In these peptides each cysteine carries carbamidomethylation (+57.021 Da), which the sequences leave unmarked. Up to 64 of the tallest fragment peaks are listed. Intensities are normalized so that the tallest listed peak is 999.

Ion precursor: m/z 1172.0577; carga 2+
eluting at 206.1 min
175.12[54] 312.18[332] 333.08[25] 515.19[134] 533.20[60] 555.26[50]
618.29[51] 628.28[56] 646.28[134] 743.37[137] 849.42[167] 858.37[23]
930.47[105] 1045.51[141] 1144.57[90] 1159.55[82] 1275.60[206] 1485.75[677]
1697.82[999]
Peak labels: y1+ at 175.12, y2+ at 312.18, int. CDG at 333.08, b5-H2O+ at 515.19, b5+ at 533.20, y4+ at 555.26, a6+ at 618.29, b6-H2O+ at 628.28, b6+ at 646.28, y12++ at 743.37, y14++ at 849.42, y7+ at 930.47, y8+ at 1045.51, y9+ at 1144.57, y10+ at 1275.60, y12+ at 1485.75, y14+ at 1697.82
Suggested sequence: LCDGSLPDPIMVDYLVQDHR (high, 99%)
Mass error: -1.1 ppm
Matched intensity: 97%
Protein: Aminopyrimidine aminohydrolase (pet, Q88I17)
Location: 29-48
Taxon: Pseudomonas putida

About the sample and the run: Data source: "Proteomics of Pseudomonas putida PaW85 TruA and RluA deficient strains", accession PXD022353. In terms of species, the sample is from Pseudomonas putida KT2440. Recorded for this sample: strain: PaW85 (KT2440 isogenic); material: whole cells; genotype: rluA deletion; medium: M9 glucose + casamino acids; time: mid-log phase. Peptides were produced with trypsin as the protease. Instrument of acquisition: LTQ Orbitrap XL.